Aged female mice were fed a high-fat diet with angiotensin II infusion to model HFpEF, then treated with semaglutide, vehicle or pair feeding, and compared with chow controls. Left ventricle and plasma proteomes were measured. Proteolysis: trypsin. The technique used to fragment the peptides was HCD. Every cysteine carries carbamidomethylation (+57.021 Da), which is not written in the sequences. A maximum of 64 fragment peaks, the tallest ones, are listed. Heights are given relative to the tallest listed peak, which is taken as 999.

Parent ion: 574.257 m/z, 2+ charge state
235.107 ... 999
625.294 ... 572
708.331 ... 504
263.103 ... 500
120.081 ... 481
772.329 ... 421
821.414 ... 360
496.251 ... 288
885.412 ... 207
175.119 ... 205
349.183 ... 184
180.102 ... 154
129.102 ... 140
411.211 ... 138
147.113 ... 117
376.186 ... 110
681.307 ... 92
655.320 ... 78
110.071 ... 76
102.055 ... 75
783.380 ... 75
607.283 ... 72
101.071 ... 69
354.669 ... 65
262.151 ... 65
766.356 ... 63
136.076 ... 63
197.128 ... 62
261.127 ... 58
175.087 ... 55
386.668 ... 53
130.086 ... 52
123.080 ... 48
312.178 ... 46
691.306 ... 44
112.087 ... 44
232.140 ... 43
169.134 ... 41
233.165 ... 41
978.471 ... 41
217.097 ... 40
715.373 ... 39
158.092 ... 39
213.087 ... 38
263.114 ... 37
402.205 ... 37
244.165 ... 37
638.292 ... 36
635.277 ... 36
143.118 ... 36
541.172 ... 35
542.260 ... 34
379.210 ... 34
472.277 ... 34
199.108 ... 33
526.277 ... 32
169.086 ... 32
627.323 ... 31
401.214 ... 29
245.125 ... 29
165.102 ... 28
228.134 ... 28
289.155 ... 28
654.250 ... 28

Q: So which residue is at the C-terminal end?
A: Arginine (R).

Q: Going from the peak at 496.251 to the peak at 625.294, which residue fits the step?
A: Measured gap 129.043 versus residue mass 129.043: a match to glutamate (E).

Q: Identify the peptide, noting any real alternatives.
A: {"DFLM(+15.99)EFSSR": "almost certain, 99%"}

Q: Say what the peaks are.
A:
- y1, 175.119
- y2, 262.151
- y3, 349.183
- y4, 496.251
- y5, 625.294
- y6, 772.329
- y6²⁺, 386.668
- y7, 885.412
- b2, 263.103
- b3, 376.186
- y1-NH3, 158.092
- y2-NH3, 245.125
- y5-H2O, 607.283
- y6-CH4SO, 708.331
- y6-CH4SO²⁺, 354.669
- y7-CH4SO, 821.414
- a2, 235.107
- p-CH4SO²⁺, 542.260
- int(LM(+15.99)), 261.127
- imm E, 102.055
- imm R-NH3, 112.087
- imm F, 120.081

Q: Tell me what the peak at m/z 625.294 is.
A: The annotation at m/z 625.294 is y5, which stands for the last 5 residues (EFSSR), charge 1+.

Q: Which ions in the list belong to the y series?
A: y1, y2, y3, y4, y5, y6 and y7.